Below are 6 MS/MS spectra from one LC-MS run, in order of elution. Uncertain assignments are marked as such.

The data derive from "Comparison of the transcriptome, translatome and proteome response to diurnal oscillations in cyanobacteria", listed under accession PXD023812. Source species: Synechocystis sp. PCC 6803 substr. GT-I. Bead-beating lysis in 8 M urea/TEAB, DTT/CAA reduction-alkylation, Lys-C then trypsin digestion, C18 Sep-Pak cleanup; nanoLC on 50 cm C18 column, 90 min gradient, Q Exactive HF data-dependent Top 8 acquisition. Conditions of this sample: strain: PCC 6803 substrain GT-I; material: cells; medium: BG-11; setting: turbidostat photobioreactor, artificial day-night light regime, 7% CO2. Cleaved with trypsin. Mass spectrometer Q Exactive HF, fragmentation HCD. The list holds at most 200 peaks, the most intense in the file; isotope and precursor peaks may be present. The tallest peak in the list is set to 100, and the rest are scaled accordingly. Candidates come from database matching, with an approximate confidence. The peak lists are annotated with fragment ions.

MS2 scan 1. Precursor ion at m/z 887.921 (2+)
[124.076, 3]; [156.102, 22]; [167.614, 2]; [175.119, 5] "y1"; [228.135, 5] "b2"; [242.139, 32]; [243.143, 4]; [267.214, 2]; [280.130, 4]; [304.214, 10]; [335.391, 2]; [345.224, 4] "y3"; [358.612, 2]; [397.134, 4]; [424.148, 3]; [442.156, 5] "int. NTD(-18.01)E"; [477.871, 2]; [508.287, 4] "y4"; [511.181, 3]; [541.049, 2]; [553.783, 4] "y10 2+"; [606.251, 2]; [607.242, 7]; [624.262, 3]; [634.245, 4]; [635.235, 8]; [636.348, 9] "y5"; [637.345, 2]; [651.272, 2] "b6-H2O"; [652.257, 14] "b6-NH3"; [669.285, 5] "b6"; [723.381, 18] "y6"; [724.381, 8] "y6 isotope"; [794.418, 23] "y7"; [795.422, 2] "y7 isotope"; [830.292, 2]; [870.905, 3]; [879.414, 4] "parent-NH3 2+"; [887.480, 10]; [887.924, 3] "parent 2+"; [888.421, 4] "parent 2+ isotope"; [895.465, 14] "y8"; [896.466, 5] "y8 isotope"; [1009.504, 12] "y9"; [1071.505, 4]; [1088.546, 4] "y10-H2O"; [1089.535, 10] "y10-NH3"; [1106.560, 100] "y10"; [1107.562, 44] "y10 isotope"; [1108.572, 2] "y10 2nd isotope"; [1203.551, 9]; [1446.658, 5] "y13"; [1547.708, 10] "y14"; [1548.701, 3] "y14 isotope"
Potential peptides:
1. LNTD(-18.01)ENPNTASQYGIR | 0.80
2. LNTDE(-18.01)NPNTASQYGIR | 0.10
Protein's organism: Synechocystis sp.

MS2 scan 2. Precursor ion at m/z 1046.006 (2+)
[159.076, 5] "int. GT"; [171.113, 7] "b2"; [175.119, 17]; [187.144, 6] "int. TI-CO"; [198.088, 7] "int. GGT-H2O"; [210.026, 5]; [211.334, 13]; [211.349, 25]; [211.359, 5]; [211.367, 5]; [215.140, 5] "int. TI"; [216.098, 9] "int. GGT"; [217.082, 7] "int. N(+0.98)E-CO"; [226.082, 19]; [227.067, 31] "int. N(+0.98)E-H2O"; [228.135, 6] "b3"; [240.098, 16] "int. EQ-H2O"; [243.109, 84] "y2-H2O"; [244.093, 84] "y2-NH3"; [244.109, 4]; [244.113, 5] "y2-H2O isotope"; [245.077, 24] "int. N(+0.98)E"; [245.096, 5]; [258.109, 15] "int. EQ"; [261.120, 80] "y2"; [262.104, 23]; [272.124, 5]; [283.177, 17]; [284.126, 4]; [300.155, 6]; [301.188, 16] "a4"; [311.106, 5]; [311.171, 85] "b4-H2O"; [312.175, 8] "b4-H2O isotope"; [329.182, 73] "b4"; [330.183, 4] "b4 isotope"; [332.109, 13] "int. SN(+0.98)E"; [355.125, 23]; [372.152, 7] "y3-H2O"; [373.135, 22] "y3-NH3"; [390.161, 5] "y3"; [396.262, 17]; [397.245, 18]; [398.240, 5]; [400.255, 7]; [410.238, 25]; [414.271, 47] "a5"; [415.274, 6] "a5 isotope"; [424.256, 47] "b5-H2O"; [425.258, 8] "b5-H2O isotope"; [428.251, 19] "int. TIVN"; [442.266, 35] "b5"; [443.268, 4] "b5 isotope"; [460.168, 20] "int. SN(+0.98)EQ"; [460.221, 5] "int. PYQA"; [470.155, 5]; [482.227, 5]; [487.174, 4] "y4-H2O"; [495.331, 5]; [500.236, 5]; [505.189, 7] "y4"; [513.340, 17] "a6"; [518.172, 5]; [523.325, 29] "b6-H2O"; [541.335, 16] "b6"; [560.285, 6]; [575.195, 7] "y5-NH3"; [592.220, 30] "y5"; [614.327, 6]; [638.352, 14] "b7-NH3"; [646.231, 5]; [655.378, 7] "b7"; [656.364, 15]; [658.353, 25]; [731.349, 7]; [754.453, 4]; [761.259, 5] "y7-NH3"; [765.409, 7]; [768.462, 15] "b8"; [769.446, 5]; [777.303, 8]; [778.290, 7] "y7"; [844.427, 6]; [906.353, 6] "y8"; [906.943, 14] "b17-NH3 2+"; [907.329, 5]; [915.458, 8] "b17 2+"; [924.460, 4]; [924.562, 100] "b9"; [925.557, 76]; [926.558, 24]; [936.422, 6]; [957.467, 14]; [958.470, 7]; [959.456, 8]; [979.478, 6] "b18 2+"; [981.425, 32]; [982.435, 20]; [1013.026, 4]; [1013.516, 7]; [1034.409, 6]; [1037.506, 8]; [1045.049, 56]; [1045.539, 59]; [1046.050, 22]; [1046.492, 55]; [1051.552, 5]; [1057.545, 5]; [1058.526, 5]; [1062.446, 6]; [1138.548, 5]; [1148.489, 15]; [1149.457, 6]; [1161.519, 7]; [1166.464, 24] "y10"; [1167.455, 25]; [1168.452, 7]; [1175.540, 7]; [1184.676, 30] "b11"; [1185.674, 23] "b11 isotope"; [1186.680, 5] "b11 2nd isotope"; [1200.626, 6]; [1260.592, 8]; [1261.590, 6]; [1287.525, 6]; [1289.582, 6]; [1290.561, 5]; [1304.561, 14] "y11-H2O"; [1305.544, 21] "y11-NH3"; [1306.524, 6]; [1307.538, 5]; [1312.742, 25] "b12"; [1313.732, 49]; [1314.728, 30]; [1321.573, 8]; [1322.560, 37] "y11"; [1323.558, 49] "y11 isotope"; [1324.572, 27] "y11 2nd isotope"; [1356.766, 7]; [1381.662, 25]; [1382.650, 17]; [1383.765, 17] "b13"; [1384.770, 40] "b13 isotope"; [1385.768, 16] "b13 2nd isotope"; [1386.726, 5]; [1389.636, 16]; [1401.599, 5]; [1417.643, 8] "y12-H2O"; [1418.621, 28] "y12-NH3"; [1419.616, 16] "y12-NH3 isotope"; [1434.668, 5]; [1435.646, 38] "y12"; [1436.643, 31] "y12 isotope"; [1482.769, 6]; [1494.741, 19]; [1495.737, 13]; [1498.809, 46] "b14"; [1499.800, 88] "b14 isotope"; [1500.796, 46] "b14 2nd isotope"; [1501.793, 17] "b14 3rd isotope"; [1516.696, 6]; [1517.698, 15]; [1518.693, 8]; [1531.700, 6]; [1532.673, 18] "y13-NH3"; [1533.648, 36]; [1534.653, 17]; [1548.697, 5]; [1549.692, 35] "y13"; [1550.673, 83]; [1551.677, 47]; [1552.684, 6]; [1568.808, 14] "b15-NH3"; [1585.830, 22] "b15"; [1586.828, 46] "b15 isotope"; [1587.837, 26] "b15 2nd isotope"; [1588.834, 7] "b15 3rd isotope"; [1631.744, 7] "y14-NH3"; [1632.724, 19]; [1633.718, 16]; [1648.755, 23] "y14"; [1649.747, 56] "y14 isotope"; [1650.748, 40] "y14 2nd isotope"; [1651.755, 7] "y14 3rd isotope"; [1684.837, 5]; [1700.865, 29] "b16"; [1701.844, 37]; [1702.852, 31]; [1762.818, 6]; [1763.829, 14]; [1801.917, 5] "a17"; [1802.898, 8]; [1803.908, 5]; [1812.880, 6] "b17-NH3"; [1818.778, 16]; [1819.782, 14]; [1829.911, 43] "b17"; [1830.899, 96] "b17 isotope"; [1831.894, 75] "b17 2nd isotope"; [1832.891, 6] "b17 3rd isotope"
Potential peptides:
1. LGGTIVNIRPYQADSN(+0.98)EQN with an M+1 precursor | 0.90
Molecular formula: C88H140N26O33 | Protein's organism: Synechocystis sp.

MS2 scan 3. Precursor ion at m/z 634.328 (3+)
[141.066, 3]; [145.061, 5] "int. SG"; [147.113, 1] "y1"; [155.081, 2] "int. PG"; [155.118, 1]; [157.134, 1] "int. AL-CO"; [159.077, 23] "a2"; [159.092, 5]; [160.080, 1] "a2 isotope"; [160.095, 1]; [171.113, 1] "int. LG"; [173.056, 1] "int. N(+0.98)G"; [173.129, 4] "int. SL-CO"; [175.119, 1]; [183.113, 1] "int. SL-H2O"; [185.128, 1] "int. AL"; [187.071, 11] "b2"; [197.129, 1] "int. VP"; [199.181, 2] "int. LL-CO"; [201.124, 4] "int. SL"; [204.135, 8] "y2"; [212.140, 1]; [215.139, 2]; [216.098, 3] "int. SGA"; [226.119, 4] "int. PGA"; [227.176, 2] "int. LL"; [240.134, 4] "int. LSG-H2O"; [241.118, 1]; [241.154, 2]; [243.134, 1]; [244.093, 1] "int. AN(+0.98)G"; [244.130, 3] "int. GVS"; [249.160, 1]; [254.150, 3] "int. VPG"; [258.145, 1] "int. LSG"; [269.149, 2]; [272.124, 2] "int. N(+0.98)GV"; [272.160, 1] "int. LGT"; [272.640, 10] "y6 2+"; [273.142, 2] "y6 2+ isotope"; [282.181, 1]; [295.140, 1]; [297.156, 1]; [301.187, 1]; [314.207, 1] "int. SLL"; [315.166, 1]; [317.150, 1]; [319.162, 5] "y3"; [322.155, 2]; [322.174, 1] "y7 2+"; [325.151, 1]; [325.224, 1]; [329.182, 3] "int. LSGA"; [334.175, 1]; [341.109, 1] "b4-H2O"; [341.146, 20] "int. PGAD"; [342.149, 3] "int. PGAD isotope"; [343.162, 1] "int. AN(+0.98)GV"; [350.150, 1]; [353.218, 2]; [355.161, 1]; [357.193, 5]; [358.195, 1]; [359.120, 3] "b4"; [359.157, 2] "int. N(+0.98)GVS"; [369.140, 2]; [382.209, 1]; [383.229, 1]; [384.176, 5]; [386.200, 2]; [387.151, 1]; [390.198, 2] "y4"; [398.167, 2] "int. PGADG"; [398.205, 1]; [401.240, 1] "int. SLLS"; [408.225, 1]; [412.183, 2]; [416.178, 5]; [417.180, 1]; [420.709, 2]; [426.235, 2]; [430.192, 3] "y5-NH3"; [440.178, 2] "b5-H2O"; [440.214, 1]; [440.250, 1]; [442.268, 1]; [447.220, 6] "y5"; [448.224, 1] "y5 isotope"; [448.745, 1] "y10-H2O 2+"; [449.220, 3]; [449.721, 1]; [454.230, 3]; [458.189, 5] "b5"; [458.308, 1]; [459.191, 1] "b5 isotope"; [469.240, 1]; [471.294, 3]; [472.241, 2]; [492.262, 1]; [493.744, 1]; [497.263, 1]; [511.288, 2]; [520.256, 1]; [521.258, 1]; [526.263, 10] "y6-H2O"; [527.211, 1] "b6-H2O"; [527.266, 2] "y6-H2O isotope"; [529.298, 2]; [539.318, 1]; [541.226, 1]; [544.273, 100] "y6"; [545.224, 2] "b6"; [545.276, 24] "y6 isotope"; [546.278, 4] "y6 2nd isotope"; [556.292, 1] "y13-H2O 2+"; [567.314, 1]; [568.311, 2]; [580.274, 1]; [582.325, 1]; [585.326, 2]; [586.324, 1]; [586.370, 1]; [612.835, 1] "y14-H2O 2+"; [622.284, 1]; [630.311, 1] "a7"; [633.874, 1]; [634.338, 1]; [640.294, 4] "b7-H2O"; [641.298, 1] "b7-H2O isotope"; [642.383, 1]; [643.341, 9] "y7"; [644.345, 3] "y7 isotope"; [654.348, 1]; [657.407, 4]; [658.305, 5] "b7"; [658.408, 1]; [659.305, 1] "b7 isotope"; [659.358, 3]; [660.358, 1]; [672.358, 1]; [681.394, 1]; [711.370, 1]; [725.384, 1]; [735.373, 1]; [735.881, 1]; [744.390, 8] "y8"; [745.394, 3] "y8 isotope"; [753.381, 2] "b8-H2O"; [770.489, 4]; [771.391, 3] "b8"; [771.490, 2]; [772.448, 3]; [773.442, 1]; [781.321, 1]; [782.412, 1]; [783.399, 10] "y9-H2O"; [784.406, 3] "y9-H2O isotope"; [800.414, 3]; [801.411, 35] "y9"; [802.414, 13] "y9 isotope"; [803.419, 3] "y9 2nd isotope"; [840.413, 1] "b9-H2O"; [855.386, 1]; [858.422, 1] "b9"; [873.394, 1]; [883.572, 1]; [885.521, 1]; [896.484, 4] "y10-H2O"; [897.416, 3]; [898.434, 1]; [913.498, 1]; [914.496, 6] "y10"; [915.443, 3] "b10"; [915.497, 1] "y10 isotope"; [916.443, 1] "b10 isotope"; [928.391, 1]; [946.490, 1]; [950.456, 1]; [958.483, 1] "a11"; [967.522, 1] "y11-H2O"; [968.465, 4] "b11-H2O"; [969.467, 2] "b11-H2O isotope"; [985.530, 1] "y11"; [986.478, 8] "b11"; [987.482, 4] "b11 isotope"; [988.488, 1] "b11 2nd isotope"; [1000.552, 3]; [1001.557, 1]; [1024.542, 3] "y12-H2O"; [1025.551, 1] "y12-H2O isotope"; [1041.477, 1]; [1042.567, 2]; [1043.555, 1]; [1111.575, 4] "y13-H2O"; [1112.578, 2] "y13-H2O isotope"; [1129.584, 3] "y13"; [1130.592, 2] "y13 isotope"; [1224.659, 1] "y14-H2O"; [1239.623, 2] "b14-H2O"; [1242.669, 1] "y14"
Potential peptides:
1. DAN(+0.98)GVSLLSGALGTVPGADGK with an M+1 precursor | 0.90
Molecular formula: C80H134N22O31 | Protein's organism: Synechocystis sp.

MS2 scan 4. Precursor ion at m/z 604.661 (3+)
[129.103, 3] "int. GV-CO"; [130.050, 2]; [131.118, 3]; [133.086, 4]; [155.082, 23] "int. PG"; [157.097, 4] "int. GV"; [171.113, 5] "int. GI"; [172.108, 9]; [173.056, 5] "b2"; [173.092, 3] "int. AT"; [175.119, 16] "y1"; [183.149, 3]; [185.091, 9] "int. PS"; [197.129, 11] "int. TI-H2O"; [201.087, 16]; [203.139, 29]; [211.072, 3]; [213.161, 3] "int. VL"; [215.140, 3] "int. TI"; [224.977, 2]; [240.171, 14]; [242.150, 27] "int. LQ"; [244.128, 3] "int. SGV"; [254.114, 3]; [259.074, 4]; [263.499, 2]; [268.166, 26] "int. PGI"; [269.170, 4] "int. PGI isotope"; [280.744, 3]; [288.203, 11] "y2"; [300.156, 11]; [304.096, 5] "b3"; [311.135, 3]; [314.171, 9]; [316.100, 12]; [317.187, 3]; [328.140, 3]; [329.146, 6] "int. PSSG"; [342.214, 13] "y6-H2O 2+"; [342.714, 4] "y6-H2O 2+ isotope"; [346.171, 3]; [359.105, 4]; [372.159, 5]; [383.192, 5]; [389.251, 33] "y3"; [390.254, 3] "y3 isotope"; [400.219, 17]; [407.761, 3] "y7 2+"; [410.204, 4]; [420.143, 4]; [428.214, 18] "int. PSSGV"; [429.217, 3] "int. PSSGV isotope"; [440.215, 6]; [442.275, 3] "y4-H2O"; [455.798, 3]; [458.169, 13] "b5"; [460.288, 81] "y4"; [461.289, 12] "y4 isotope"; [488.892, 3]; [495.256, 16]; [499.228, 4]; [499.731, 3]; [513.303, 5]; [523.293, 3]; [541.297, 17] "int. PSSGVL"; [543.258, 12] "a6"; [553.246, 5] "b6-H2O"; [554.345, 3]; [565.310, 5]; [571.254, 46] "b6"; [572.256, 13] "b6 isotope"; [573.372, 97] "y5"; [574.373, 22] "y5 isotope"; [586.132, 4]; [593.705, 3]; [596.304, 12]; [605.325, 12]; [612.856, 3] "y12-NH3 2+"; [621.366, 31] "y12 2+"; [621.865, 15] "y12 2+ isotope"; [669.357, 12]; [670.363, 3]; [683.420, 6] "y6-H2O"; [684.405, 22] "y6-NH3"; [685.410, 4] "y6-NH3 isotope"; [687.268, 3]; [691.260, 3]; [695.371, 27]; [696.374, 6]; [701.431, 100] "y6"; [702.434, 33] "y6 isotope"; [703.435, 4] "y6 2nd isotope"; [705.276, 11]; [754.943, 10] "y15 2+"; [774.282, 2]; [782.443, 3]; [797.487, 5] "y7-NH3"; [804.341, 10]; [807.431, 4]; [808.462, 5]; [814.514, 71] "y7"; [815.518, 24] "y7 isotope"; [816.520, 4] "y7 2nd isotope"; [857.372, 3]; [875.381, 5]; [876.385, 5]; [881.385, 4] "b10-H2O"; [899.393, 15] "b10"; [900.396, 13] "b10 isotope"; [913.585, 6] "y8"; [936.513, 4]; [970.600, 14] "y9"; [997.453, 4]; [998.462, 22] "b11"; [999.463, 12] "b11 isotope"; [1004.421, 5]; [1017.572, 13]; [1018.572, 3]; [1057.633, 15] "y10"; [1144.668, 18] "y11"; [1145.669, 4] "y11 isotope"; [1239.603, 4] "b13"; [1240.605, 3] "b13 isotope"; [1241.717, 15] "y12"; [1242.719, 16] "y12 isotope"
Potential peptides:
1. N(+0.98)GMPGIPSSGVLQIATIR | 0.98
Molecular formula: C78H134N22O25S | Protein's organism: Synechocystis sp.

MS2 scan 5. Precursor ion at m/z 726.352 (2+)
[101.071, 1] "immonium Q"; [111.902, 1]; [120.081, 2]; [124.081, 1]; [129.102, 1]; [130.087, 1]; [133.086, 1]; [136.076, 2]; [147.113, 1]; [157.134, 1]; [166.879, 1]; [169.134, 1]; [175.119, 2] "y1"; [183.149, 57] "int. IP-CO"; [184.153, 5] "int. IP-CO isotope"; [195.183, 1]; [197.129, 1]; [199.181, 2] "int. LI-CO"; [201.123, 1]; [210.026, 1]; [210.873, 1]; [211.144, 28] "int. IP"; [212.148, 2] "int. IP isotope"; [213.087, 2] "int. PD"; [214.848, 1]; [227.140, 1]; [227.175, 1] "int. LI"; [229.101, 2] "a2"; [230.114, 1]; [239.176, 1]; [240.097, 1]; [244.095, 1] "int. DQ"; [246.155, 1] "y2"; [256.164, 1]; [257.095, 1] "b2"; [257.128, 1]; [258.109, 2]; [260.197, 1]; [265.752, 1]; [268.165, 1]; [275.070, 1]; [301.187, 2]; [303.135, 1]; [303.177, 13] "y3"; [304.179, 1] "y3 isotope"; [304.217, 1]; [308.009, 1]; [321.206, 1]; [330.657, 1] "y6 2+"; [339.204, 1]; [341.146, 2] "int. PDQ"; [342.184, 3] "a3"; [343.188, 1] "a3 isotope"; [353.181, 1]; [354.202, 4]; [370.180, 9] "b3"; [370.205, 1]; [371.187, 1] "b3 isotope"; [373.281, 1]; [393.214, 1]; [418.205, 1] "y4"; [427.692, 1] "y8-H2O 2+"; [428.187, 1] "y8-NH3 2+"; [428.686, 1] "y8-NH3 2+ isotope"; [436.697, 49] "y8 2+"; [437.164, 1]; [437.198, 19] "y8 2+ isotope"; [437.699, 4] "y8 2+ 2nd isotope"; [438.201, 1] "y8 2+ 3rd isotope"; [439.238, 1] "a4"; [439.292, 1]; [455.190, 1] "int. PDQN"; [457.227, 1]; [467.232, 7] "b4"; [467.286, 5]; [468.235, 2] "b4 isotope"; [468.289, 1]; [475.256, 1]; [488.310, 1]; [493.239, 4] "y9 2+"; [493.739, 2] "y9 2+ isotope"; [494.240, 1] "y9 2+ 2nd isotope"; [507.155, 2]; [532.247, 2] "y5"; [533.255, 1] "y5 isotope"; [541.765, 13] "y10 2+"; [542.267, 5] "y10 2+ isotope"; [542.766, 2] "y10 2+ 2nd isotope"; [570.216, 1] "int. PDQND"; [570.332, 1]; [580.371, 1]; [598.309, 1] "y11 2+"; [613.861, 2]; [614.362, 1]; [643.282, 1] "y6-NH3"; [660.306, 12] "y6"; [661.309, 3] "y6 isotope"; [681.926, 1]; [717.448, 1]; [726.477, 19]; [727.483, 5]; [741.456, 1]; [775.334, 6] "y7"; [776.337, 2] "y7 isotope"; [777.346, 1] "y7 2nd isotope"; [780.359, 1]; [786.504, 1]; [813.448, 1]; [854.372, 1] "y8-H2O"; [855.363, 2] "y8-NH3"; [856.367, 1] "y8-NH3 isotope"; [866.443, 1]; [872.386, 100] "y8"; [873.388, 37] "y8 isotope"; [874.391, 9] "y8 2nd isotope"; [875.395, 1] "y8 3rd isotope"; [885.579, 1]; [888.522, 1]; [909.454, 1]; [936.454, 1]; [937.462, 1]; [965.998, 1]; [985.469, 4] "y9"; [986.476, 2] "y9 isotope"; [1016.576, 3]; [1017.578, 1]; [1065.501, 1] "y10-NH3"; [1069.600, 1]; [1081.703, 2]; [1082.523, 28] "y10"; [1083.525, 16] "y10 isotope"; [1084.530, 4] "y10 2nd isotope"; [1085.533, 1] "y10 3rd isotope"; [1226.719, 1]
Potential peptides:
1. C(+39.99)LIPLPDQNDGAR | 0.75

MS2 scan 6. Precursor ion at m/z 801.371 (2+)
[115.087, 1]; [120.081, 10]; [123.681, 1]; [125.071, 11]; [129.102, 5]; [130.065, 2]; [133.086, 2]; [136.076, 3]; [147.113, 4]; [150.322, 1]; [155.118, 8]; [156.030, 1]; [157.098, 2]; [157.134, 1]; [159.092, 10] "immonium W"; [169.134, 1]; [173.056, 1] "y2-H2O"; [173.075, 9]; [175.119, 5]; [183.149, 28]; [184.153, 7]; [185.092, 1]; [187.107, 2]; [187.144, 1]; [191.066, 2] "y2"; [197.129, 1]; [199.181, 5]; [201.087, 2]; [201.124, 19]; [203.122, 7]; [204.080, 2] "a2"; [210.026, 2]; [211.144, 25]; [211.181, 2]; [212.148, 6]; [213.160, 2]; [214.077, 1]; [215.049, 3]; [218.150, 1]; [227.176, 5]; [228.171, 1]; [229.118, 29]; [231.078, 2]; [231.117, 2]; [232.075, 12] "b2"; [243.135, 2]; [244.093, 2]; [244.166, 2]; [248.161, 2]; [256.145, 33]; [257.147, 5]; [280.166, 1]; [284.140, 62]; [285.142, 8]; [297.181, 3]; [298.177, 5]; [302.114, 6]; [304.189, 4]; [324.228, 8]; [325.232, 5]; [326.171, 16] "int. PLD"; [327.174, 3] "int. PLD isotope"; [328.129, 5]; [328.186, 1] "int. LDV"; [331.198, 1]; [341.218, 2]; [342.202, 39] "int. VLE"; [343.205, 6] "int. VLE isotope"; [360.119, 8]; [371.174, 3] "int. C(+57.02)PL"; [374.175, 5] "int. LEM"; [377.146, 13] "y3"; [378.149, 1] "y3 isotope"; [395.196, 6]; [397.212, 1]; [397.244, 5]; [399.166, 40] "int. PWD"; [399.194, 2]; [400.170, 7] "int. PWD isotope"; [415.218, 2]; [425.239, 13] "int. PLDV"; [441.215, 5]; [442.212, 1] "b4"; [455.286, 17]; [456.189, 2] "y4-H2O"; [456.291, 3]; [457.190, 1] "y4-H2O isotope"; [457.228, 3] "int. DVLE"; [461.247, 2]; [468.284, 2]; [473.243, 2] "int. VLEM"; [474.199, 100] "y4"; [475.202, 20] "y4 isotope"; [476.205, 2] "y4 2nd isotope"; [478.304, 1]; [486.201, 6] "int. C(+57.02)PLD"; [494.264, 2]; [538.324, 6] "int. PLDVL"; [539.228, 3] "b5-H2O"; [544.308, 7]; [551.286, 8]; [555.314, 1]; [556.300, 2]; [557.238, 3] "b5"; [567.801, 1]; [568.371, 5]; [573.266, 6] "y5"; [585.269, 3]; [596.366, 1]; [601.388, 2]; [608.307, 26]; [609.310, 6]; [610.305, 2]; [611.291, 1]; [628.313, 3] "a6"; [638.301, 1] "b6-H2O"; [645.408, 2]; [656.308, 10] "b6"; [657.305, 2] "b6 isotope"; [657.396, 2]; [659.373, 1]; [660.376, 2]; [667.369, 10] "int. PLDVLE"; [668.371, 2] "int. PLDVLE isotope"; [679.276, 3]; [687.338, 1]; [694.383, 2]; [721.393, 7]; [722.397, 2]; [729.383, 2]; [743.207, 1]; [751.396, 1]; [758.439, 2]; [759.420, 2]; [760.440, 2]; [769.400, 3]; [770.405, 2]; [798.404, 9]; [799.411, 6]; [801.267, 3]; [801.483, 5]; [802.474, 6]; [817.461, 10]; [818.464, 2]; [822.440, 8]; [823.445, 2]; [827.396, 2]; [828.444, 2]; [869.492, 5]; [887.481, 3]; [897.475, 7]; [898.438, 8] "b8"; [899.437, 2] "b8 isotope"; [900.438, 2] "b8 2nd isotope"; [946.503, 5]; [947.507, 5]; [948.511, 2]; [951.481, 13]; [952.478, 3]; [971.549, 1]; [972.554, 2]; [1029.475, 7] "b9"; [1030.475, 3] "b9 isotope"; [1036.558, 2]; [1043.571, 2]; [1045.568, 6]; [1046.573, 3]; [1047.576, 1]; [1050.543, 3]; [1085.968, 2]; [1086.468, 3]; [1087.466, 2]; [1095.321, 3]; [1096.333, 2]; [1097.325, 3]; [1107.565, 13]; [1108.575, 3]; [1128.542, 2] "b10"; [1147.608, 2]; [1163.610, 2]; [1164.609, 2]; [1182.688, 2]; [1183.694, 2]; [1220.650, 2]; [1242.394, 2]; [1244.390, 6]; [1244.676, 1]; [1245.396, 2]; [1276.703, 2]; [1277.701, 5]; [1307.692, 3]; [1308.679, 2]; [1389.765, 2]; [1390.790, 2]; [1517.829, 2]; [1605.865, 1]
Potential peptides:
1. AC(+57.02)PLDVLEMVPWDG | 0.99
Molecular formula: C71H108N16O22S2 | Protein's organism: Synechocystis sp.